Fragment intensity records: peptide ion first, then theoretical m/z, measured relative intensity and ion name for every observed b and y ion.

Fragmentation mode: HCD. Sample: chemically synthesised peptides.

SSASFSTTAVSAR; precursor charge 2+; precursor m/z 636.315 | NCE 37
175.07 = 24 b2
175.12 = 17 y1
246.11 = 13 b3
246.16 = 4 y2
333.14 = 7 b4
333.19 = 17 y3
432.26 = 14 y4
503.29 = 22 y5
604.34 = 32 y6
705.39 = 40 y7
792.42 = 100 y8
939.49 = 43 y9
1026.52 = 35 y10
1097.56 = 8 y11

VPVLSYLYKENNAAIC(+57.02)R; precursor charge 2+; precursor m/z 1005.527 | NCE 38
175.12 = 14 y1
197.13 = 100 b2
296.20 = 29 b3
335.15 = 11 y2
409.28 = 12 b4
448.23 = 6 y3
496.31 = 4 b5
519.27 = 4 y4
532.31 = 4 b9²⁺
590.31 = 11 y5
619.80 = 3 y10²⁺
659.38 = 3 b6
704.35 = 4 y6
801.39 = 7 y13²⁺
818.39 = 26 y7
947.44 = 42 y8
955.99 = 4 y16²⁺
1075.53 = 42 y9
1238.59 = 56 y10
1351.68 = 34 y11
1514.74 = 9 y12
1601.77 = 18 y13

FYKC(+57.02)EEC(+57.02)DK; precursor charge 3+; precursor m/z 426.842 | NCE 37
147.11 = 40 y1
262.14 = 39 y2
422.17 = 75 y3
484.69 = 21 y7²⁺
551.21 = 33 y4
566.23 = 5 y8²⁺
680.26 = 28 y5
840.29 = 100 y6
968.38 = 9 y7

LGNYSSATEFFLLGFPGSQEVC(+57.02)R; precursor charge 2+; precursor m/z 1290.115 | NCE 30
175.12 = 5 y1
285.16 = 9 b3
335.15 = 3 y2
434.22 = 4 y3
448.22 = 2 b4
535.25 = 2 b5
563.26 = 1 y4
691.32 = 4 y5
778.35 = 5 y6
835.37 = 5 y7
923.41 = 3 b9
932.43 = 100 y8
1070.48 = 1 b10
1079.49 = 18 y9
1136.52 = 74 y10
1217.55 = 2 b11
1249.60 = 33 y11
1330.63 = 2 b12
1362.68 = 22 y12
1509.75 = 14 y13
1656.82 = 8 y14
1785.86 = 2 y15
1886.91 = 2 y16

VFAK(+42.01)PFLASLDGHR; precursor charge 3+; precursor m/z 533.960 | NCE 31
175.12 = 12 y1
185.10 = 1 y3²⁺
242.62 = 2 y4²⁺
247.14 = 28 b2
299.16 = 4 y5²⁺
312.18 = 3 y2
318.18 = 5 b3
342.67 = 10 y6²⁺
366.71 = 4 b6²⁺
369.20 = 51 y3
378.19 = 8 y7²⁺
434.74 = 3 y8²⁺
458.77 = 1 b8²⁺
484.23 = 40 y4
488.29 = 23 b4
508.27 = 3 y9²⁺
556.80 = 88 y10²⁺
585.34 = 8 b5
597.31 = 22 y5
641.85 = 23 y11²⁺
677.37 = 8 y12²⁺
684.34 = 71 y6
732.41 = 30 b6
750.90 = 3 y13²⁺
755.38 = 81 y7
845.49 = 7 b7
868.46 = 38 y8
1015.53 = 13 y9
1112.58 = 100 y10

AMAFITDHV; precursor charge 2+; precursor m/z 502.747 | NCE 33
118.09 = 6 y1
203.08 = 100 b2
255.15 = 74 y2
274.12 = 38 b3
370.17 = 31 y3
421.19 = 3 b4
467.23 = 9 y8²⁺
471.22 = 62 y4
584.30 = 59 y5
731.37 = 47 y6
802.41 = 81 y7
933.45 = 5 y8

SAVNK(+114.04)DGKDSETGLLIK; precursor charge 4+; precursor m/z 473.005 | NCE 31
147.11 = 93 y1
159.08 = 100 b2
187.14 = 9 y3²⁺
258.14 = 22 b3
260.20 = 59 y2
322.72 = 10 y6²⁺
372.19 = 6 b4
373.28 = 60 y3
486.36 = 23 y4
543.39 = 89 y5
601.33 = 7 y16³⁺
638.34 = 10 y12²⁺
644.43 = 77 y6
759.41 = 25 y13²⁺
816.43 = 48 y14²⁺
860.51 = 16 y8
975.54 = 24 y9